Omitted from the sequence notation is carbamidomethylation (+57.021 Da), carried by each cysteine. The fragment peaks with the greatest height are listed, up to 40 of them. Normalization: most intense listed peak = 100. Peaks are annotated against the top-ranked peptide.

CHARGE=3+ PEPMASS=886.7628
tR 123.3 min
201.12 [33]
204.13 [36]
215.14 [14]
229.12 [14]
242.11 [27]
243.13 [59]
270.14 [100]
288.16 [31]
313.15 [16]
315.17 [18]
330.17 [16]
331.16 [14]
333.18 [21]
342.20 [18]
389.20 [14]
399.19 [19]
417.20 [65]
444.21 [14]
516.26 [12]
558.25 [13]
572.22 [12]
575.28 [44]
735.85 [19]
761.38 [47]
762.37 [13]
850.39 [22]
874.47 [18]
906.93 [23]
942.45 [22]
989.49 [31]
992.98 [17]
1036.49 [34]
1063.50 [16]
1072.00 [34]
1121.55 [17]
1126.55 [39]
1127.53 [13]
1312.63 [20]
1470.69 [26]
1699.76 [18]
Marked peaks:
- 204.13: y2+ +GK
- 333.18: y3+ +E
- 575.28: y5+ +NQ
- 761.38: y7+ +SV
- 874.47: y8+ +I
- 989.49: y9+ +D
- 1126.55: y10+ +H
- 1312.63: y11+ +W
- 1470.69: y13+ +GT
- 735.85: y13++
- 1699.76: y15+ +ND
- 850.39: y15++
- 906.93: y16++ +L
- 942.45: y17++ +A
- 1036.49: y19++ +ST
- 1072.00: y20++ +A
- 1121.55: y21++ +V
- 288.16: b3+ +SSL
- 417.20: b4+ +E
- 516.26: b5+ +V
- 992.98: b19++
- 315.17: y3-H2O+
- 444.21: y4-NH3+
- 558.25: y5-NH3+
- 1063.50: y20-NH3++
- 270.14: b3-H2O+
- 399.19: b4-H2O+
- 389.20: a4+
- 201.12: int(SL)
- 215.14: int(LE-CO)
- 229.12: int(EV)
- 243.13: int(LE)
- 330.17: int(SLE)
- 331.16: int(ASTA)
- 342.20: int(LEV)
Suggested sequence: SSLEVASTALNDGTWHDISVNQEGK (99%)
PTMs: none | Chemical formula: C112H176N32O43 | Backbone bonds with an ion: 17 of 24 | Source protein: Cadherin-related hmr-1 (hmr-1, Q967F4) | Taxon: Caenorhabditis elegans | Order not fixed by the main ion series: S1-L3, S7-T8, N11-D12, G13-T14, N21-Q22, G24-K25

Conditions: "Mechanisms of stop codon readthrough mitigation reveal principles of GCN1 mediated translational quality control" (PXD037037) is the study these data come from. The study's record names Caenorhabditis elegans and Homo sapiens. Digestion: trypsin. Mass spectrometer: Q Exactive HF. Fragmentation method: HCD.